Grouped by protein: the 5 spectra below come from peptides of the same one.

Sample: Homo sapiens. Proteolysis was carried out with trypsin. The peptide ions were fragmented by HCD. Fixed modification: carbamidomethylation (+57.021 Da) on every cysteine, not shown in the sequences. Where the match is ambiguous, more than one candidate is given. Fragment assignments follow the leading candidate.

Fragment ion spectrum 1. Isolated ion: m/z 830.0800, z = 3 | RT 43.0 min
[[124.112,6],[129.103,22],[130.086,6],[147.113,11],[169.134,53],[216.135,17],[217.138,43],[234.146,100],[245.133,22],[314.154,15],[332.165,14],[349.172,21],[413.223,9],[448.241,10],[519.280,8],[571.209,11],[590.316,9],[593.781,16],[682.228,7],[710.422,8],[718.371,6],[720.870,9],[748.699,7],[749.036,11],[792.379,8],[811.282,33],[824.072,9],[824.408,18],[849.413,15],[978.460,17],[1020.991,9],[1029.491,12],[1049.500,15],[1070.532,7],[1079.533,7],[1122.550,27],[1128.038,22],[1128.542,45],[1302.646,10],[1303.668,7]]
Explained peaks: 147.11 [y1 +K]; 234.15 [y2 +S]; 349.17 [y3 +D]; 448.24 [y4 +V]; 519.28 [y5 +A]; 590.32 [y6 +A]; 718.37 [y7 +Q]; 849.41 [y8 +M]; 978.46 [y9 +E]; 1049.50 [y10 +A]; 593.78 [y11++ +H]; 1029.49 [y18++]; 1122.55 [y20++ +SV]; 748.70 [y20+++]; 792.38 [y21+++ +M]; 245.13 [b2 +LM]; 332.17 [b3 +S]; 1020.99 [b18++]; 1070.53 [b19++ +V]; 1128.04 [b20++ +D]; 129.10 [y1-H2O]; 130.09 [y1-NH3]; 216.14 [y2-H2O]; 314.15 [b3-H2O]; 413.22 [b4-H2O]; 217.14 [a2]; 824.07 [parent-H2O+++]; 824.41 [parent-NH3+++]; 749.04 [y20+++ M+1]; 1128.54 [b20++ M+1]
Match: LMSVEEELKKDHAEMQAAVDSK
Estimated confidence: good, 90%

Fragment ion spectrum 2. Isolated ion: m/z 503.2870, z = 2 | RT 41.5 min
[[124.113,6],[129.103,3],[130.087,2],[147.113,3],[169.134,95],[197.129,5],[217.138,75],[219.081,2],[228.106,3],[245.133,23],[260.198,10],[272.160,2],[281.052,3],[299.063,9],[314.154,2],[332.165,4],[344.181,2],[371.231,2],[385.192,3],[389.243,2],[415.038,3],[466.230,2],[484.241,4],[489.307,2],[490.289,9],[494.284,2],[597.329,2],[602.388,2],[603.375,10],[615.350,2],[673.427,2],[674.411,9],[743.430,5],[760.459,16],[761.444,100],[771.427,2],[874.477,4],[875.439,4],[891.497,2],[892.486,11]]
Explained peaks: 147.11 [y1 +K]; 260.20 [y2 +L]; 389.24 [y3 +Q[Deamidated]]; 490.29 [y4 +T]; 603.38 [y5 +L]; 674.41 [y6 +A]; 761.44 [y7 +S]; 892.49 [y8 +M]; 245.13 [b2 +LM]; 332.17 [b3 +S]; 129.10 [y1-H2O]; 130.09 [y1-NH3]; 371.23 [y3-H2O]; 743.43 [y7-H2O]; 874.48 [y8-H2O]; 314.15 [b3-H2O]; 385.19 [b4-H2O]; 217.14 [a2]; 494.28 [parent-H2O++]; 219.08 [int(MS)]; 272.16 [int(SAL)]; 344.18 [int(LTQ[Deamidated])]
Match: LMSALTQ[Deamidated]LK
Estimated confidence: firm, 99%

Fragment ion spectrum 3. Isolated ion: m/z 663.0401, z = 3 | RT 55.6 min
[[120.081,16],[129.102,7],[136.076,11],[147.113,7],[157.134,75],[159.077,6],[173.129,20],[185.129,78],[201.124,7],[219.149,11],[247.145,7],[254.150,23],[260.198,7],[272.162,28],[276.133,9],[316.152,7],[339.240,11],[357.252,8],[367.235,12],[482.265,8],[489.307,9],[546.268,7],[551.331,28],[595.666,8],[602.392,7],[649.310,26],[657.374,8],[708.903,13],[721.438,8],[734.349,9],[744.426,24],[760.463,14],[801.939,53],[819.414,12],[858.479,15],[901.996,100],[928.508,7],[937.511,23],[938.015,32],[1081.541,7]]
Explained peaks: 147.11 [y1 +K]; 260.20 [y2 +L]; 489.31 [y4 +TQ]; 602.39 [y5 +L]; 760.46 [y7 +SA]; 708.90 [y13++]; 744.43 [y14++ +A]; 801.94 [y15++ +D]; 858.48 [y16++ +L]; 902.00 [y17++ +S]; 937.51 [y18++ +A]; 185.13 [b2 +IA]; 272.16 [b3 +S]; 129.10 [y1-H2O]; 928.51 [y18-H2O++]; 254.15 [b3-H2O]; 367.24 [b4-H2O]; 482.27 [b5-H2O]; 157.13 [a2]; 159.08 [int(AS)]; 173.13 [int(SL-CO)]; 201.12 [int(SL)]; 316.15 [int(SLD)]; 938.02 [y18++ M+1]
Match: IASLDAANARLMSALTQLK
Estimated confidence: firm, 99%

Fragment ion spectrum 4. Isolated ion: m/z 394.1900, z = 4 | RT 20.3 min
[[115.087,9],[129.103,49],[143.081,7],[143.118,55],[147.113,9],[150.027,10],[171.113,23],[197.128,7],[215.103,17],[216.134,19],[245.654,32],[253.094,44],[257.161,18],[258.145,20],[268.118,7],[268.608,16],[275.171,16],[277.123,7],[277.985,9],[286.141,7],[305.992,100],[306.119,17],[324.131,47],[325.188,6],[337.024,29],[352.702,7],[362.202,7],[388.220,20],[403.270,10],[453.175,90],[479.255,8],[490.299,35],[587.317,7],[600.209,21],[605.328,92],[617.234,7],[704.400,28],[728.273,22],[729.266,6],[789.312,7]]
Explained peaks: 147.11 [y1 +K]; 275.17 [y2 +Q]; 403.27 [y3 +K]; 490.30 [y4 +S]; 245.65 [y4++]; 605.33 [y5 +D]; 704.40 [y6 +V]; 352.70 [y6++]; 388.22 [y7++ +A]; 253.09 [b2 +DH]; 324.13 [b3 +A]; 453.18 [b4 +E]; 600.21 [b5 +M[Oxidation]]; 728.27 [b6 +Q]; 129.10 [y1-H2O]; 257.16 [y2-H2O]; 258.15 [y2-NH3]; 587.32 [y5-H2O]; 479.26 [y9-NH3++]; 306.12 [b3-H2O]; 115.09 [int(AA-CO)]; 143.08 [int(AA)]; 143.12 [int(AV-CO)]; 171.11 [int(AV)]; 215.10 [int(VD)]; 216.13 [int(SK)]; 286.14 [int(AVD)]
Match: DHAEM[Oxidation]QAAVDSKQK
Estimated confidence: firm, 99%

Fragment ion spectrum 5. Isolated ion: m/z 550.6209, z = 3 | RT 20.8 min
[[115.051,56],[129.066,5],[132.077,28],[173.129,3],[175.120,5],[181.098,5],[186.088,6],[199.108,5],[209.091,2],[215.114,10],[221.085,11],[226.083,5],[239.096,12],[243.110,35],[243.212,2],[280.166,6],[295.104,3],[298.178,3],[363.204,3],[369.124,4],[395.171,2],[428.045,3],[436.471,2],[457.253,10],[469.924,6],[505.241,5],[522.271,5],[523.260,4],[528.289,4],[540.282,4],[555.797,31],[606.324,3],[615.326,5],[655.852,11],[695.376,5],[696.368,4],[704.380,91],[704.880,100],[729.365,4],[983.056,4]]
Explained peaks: 175.12 [y1 +R]; 457.25 [y4 +GPQ]; 528.29 [y5 +A]; 615.33 [y6 +S]; 729.37 [y7 +N]; 555.80 [y10++ +PRQ]; 655.85 [y12++ +TV]; 704.38 [y13++ +P]; 469.92 [y13+++]; 115.05 [b2 +GG]; 243.11 [b3 +Q]; 540.28 [b6 +PTV]; 695.38 [y13-H2O++]; 226.08 [b3-NH3]; 522.27 [b6-H2O]; 523.26 [b6-NH3]; 215.11 [a3]; 129.07 [int(AG)]; 181.10 [int(PT-H2O)]; 186.09 [int(GQ)]; 199.11 [int(PT)]; 280.17 [int(PTV-H2O)]; 298.18 [int(PTV)]; 704.88 [y13++ M+1]
Match: GGQPTVPRQNSAGPQR
Estimated confidence: firm, 99%

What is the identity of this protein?
Disabled homolog 2-interacting protein (DAB2IP, Q5VWQ8).

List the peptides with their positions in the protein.
GGQPTVPRQNSAGPQR (900-915), LMSVEEELKKDHAEMQAAVDSK (1106-1127), DHAEMQAAVDSKQK (1116-1129), IASLDAANARLMSALTQLK (1138-1156), LMSALTQLK (1148-1156).

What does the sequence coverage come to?
5% of the protein: 59 of 1189 residues.